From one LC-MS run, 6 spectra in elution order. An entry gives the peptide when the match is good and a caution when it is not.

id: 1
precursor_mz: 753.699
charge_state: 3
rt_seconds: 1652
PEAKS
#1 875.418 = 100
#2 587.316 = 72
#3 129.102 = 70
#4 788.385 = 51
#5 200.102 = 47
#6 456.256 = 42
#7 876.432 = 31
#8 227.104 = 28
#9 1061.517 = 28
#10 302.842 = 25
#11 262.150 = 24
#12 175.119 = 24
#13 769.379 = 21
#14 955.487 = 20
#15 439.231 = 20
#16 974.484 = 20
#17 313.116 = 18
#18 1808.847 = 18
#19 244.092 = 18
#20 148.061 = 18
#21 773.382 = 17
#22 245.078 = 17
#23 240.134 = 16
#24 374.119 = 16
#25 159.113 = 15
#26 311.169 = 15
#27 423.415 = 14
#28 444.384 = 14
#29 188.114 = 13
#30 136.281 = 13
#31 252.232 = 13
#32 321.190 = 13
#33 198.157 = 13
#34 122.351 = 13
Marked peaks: {"175.119": "y1", "262.150": "y2", "587.316": "y5", "788.385": "y7", "875.418": "y8", "974.484": "y9", "1061.517": "y10", "200.102": "b2", "456.256": "b4", "769.379": "b7", "955.487": "b9", "311.169": "b3-NH3", "439.231": "b4-NH3", "227.104": "internal PE", "244.092": "internal DQ"}
Call: AQKQPESSVDQSVSSNPVESR
Assignment confidence: 0.99

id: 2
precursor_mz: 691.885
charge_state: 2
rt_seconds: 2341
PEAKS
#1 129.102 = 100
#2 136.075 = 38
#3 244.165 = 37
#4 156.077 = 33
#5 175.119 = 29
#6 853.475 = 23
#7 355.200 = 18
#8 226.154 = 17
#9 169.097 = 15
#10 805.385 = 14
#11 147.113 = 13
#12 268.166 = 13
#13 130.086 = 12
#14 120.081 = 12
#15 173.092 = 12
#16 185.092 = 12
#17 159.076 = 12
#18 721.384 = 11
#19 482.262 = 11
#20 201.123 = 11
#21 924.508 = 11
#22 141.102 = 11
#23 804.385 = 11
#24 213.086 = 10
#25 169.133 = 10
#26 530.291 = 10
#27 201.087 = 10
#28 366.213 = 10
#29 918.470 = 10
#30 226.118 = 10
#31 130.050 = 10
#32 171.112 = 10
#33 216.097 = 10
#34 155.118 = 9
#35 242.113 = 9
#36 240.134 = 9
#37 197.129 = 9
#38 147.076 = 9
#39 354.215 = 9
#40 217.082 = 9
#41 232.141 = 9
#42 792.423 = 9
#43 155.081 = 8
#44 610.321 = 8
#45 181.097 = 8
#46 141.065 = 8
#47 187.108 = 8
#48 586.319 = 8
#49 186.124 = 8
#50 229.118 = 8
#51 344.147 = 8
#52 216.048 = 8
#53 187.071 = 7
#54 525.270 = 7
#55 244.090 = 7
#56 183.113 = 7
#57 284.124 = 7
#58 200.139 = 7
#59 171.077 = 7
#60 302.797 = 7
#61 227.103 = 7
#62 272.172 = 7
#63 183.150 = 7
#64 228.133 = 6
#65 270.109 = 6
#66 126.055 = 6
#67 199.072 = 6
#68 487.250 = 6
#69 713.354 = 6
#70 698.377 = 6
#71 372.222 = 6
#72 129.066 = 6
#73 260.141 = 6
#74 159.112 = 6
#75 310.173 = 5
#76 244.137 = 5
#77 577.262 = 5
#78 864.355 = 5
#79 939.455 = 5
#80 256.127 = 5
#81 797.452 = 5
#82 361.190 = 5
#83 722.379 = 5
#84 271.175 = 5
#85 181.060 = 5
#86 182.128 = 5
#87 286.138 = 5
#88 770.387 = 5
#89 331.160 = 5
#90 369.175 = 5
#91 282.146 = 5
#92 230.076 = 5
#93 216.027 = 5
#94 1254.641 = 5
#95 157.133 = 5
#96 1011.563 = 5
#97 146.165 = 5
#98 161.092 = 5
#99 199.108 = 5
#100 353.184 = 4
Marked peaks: {"147.113": "y1", "244.165": "y2", "372.222": "y3", "487.250": "y4", "586.319": "y5", "853.475": "y8", "924.508": "y9", "200.139": "b2", "530.291": "b6", "698.377": "b8", "797.452": "b9", "129.102": "y1-H2O", "130.086": "y1-NH3", "226.154": "y2-H2O", "354.215": "y3-H2O", "355.200": "y3-NH3", "182.128": "b2-H2O", "183.113": "b2-NH3", "610.321": "b7-NH3"}
Call: KASTAAPAVVDQPK
Assignment confidence: 0.99

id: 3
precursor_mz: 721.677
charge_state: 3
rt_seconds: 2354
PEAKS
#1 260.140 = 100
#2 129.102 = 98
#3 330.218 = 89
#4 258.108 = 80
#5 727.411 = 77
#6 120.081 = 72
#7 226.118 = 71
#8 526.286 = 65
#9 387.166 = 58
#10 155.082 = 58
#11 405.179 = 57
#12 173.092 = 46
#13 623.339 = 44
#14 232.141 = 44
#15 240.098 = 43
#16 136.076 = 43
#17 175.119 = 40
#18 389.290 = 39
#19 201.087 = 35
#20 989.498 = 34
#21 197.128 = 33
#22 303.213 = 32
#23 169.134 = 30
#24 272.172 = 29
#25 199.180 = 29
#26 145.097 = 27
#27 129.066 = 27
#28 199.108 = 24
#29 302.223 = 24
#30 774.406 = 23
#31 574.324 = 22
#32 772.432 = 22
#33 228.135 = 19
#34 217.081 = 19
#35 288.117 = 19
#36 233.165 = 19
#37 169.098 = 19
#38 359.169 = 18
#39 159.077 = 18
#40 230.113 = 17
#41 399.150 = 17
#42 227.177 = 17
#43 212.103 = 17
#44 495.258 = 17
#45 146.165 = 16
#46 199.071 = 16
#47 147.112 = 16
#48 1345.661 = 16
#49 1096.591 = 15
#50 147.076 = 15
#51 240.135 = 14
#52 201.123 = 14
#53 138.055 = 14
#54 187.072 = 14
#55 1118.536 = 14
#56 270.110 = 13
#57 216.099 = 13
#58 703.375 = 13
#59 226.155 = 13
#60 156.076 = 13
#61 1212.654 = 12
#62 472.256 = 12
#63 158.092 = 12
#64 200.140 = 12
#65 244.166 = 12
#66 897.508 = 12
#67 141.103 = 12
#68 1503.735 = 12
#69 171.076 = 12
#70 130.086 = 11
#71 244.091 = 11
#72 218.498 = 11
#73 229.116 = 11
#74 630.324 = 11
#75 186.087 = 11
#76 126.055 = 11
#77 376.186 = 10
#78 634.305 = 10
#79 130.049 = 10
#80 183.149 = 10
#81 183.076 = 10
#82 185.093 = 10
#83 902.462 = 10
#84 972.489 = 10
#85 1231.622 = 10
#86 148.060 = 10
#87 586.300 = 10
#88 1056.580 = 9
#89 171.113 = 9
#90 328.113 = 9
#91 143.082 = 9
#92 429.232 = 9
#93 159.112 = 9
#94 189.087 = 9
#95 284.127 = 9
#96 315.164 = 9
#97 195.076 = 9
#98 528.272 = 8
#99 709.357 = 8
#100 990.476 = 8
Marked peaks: {"147.112": "y1", "303.213": "y2", "574.324": "y5", "703.375": "y6", "774.406": "y7", "902.462": "y8", "989.498": "y9", "495.258": "y9++", "1118.536": "y10", "1231.622": "y11", "1345.661": "y12", "1503.735": "y14", "173.092": "b2", "129.102": "y1-H2O", "130.086": "y1-NH3", "155.082": "b2-H2O", "226.118": "b3-H2O", "145.097": "a2"}
Call: ATAESEAASNLESQAEGVDRK
Assignment confidence: 0.99

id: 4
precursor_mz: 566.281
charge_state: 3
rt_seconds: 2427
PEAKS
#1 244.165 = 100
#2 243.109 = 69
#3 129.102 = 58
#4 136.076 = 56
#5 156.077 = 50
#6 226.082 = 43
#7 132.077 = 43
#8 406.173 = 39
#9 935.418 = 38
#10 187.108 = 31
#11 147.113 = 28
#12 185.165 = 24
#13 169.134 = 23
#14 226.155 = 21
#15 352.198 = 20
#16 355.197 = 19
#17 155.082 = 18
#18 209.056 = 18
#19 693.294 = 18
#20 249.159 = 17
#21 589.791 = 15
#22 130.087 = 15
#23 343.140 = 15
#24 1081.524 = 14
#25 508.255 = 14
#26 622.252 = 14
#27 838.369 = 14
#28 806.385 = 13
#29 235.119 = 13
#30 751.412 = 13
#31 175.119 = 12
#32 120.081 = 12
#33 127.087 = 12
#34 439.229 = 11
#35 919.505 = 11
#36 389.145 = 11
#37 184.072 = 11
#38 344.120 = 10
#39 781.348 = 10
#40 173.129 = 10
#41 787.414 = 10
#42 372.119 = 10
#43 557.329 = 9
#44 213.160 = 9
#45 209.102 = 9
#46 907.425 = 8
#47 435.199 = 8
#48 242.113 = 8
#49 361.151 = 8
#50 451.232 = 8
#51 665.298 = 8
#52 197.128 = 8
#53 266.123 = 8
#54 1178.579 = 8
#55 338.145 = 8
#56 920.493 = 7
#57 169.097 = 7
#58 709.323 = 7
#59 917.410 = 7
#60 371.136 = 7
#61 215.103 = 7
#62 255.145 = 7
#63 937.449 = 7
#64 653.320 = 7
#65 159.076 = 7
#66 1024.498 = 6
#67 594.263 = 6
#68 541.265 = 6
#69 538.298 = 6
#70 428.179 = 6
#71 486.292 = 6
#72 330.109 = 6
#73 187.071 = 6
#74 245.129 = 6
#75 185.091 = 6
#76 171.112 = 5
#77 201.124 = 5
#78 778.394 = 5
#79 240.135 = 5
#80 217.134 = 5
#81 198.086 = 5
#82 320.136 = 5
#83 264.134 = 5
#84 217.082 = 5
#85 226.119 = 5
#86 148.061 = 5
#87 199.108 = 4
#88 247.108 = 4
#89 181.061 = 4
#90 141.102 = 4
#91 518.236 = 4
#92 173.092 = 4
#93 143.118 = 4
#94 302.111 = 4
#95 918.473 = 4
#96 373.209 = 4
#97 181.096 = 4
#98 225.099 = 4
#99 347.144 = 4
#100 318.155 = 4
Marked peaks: {"147.113": "y1", "244.165": "y2", "373.209": "y3", "187.108": "y3++", "486.292": "y4", "557.329": "y5", "751.412": "y7", "1024.498": "y10", "1081.524": "y11", "541.265": "y11++", "1178.579": "y12", "589.791": "y12++", "243.109": "b2", "406.173": "b3", "129.102": "y1-H2O", "130.087": "y1-NH3", "226.155": "y2-H2O", "355.197": "y3-H2O", "225.099": "b2-H2O", "226.082": "b2-NH3", "389.145": "b3-NH3", "242.113": "internal PGS", "266.123": "internal GHA", "428.179": "internal PGSGE", "451.232": "internal HALE", "136.076": "Y immonium"}
Call: NQYIPGSGEGHALEPK
Assignment confidence: 0.99

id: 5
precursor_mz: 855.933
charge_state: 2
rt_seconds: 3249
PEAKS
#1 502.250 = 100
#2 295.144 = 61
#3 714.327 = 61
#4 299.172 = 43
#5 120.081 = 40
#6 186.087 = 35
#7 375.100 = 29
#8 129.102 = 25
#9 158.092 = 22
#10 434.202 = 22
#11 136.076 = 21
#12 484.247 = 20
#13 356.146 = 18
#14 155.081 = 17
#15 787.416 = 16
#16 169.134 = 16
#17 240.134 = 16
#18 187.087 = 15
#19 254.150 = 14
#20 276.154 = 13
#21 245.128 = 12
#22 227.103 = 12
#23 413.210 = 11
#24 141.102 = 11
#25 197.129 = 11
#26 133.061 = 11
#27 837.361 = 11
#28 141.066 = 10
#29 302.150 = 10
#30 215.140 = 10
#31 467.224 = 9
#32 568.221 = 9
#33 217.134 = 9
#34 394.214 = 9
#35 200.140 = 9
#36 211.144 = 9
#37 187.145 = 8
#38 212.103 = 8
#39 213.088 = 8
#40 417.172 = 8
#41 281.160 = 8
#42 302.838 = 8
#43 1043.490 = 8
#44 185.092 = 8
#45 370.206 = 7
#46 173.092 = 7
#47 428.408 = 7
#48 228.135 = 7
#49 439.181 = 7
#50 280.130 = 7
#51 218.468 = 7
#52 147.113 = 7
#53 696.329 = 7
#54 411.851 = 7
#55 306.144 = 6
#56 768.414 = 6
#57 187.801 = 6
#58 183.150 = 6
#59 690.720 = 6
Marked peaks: {"147.113": "y1", "276.154": "y2", "502.250": "y4", "714.327": "y6", "1043.490": "y9", "186.087": "b2", "299.172": "b3", "413.210": "b4", "484.247": "b5", "129.102": "y1-H2O", "696.329": "y6-H2O", "281.160": "b3-H2O", "467.224": "b5-NH3", "158.092": "a2", "356.146": "internal PEE", "370.206": "internal ALNA", "439.181": "internal PDPE", "568.221": "internal PDPEE"}
Call: NALNALAETVPDPEEK
Assignment confidence: 0.99

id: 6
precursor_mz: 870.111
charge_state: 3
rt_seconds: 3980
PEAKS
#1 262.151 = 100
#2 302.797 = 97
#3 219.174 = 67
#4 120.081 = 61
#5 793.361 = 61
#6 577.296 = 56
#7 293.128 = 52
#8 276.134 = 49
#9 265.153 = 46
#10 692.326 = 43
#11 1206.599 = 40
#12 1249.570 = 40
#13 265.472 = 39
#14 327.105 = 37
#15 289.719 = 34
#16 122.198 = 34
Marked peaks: {"262.151": "y2", "577.296": "y5", "692.326": "y6", "276.134": "b2", "793.361": "b7", "120.081": "F immonium"}
Call: FQFPTDGASSPLILLDLTDLSDSR
Assignment confidence: 0.60

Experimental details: The sample: material: conidial surface peptides (trypsin shaving); medium: potato dextrose agar. The peptides come from proteins digested with trypsin. Mass spectrometer: Q Exactive HF.